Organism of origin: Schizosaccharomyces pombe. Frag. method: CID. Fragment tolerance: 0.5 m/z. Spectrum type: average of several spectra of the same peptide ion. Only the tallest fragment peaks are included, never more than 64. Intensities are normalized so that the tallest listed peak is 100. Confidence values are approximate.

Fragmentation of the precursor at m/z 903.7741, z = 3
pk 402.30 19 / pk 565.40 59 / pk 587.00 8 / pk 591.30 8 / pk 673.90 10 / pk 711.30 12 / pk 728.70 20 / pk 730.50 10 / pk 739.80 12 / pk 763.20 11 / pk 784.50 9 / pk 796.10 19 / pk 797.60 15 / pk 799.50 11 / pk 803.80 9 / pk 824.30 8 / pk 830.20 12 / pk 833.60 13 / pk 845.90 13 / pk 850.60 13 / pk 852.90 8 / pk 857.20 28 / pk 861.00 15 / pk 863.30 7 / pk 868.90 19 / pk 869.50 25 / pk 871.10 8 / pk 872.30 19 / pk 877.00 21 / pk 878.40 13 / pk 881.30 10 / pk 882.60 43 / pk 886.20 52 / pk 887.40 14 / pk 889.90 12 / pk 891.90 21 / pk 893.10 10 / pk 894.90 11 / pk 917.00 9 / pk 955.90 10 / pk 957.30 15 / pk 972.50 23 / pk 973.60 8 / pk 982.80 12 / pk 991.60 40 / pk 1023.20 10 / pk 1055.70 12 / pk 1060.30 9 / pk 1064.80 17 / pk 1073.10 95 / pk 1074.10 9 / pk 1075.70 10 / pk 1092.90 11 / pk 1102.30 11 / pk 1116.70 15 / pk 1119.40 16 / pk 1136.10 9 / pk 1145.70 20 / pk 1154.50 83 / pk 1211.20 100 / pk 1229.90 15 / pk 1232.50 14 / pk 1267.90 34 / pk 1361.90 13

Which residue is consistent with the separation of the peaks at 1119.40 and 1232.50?
The separation is 113.10, consistent with leucine or isoleucine (L/I) at residue mass 113.08.

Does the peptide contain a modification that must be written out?
Yes. To report: oxidation on M16.

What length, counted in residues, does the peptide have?
A total of 23 residues.

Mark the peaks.
| m/z | ion |
|---|---|
| 402.30 | y3 |
| 565.40 | y4 |
| 711.30 | y5-NH3 |
| 730.50 | b14-H2O 2+ |
| 739.80 | b14 2+ |
| 796.10 | b15 2+ |
| 797.60 | b8 or y20-H2O 3+ |
| 869.50 | b16 2+ |
| 878.40 | b9-H2O |
| 957.30 | y15 2+ |
| 972.50 | y7 |
| 973.60 | y7 M+1 |
| 991.60 | b18 2+ |
| 1073.10 | b19 2+ |
| 1119.40 | y8 |
| 1145.70 | b20-H2O 2+ |
| 1154.50 | b20 2+ |
| 1211.20 | b21 2+ |
| 1232.50 | y9 |
| 1267.90 | b22 2+ |

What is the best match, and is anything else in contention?
LSTGHSDVVPEIIELM[Oxidation]DEYYLNR (confident)

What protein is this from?
Replication factor C subunit 1 (rfc1, O60182), residues 784 to 806.

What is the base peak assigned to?
Peak at m/z 1211.20, assigned b21 2+: the first 21 residues (LSTGHSDVVPEIIELMDEYYL), charge 2+.